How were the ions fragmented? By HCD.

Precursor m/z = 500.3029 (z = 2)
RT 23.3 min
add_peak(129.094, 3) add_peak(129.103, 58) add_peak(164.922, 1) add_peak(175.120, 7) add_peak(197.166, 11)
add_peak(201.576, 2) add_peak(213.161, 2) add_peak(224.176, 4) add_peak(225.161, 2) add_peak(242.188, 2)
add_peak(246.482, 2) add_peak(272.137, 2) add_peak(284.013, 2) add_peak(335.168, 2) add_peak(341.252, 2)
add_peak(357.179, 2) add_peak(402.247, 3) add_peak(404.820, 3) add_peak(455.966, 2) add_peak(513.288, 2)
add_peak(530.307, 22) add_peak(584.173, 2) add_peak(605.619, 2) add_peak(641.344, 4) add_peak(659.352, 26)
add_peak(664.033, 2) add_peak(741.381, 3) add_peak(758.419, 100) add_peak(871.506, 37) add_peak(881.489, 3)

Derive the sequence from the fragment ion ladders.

The precursor at m/z 500.3029, charge 2+, has a neutral mass of 998.591 Da.

y series, reading in from the C-terminus, initial value water plus a proton (19.018):
y1 175.120: +156.102 = R
y3 402.247: +227.127 = maybe A + R, or L/I + N, or Q + V; order not shown
y4 530.307: +128.060 = Q
y5 659.352: +129.045 = E
y6 758.419: +99.067 = V
y7 871.506: +113.087 = L/I
Intact peptide (MH+) less the final y ion: 128.09 = K

b ions: N-terminus first, starting mass one proton (1.007):
b2 242.188: +241.181 = maybe K + L/I; order not shown
b3 341.252: +99.064 = V

That gives KLVEQ(227.127 Da)R; these steps do not settle the rest. Mass does not tell L from I, so L stands for either.

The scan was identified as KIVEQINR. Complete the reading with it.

The gap of 227.127 is IN, calculated 227.127.
The peptide's calculated mass is 998.587 Da.

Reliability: 99%
Assignments:
mz,ion
175.120,y1
402.247,y3
530.307,y4
659.352,y5
758.419,y6
871.506,y7
242.188,b2
341.252,b3
272.137,y2-17
641.344,y5-18
224.176,b2-18
225.161,b2-17
213.161,IV internal
357.179,VEQ internal